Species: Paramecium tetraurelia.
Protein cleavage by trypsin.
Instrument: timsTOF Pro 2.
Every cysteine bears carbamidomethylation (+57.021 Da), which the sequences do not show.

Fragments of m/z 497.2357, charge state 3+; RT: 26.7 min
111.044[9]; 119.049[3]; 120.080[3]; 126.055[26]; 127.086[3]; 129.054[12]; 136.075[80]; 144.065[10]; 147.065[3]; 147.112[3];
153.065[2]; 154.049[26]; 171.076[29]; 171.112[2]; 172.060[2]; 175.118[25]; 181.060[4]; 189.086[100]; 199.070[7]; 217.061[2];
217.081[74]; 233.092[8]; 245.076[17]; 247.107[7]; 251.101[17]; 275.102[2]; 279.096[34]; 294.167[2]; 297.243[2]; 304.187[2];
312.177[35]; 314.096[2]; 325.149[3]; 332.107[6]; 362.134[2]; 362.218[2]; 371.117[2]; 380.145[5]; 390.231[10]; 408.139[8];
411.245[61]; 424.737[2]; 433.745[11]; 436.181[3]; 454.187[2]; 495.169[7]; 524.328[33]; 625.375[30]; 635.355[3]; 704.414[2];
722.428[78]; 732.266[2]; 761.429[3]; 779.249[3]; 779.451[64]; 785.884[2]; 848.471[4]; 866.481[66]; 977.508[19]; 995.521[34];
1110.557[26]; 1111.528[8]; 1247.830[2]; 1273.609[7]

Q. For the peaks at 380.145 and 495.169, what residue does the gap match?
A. The residue mass of aspartate (D) is 115.027, which matches the gap of 115.024.

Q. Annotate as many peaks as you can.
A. 136.075 = immonium Y; 175.118 = y1; 189.086 = a2; 199.070 = b2-H2O; 217.081 = b2; 245.076 = internal DE; 251.101 = internal YD-CO; 279.096 = internal YD; 294.167 = y2-H2O; 304.187 = y5-H2O++; 312.177 = y2; 314.096 = internal DES-H2O; 332.107 = internal DES; 362.134 = b3-H2O; 380.145 = b3; 390.231 = y7++; 408.139 = internal EYD; 411.245 = y3; 424.737 = y8-H2O++; 433.745 = y8++; 495.169 = b4; 524.328 = y4; 625.375 = y5; 704.414 = y6-H2O; 722.428 = y6; 779.451 = y7; 848.471 = y8-H2O; 866.481 = y8; 977.508 = y9-H2O; 995.521 = y9; 1110.557 = y10; 1273.609 = y11

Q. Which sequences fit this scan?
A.
- SEYDESGPTIVHR (secure, 99%)

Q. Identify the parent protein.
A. Actin 1 isoform 1 (act1-1, Q867E9), residues 360 to 372; number of other genes with the same peptide: 1.

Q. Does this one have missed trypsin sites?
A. None present.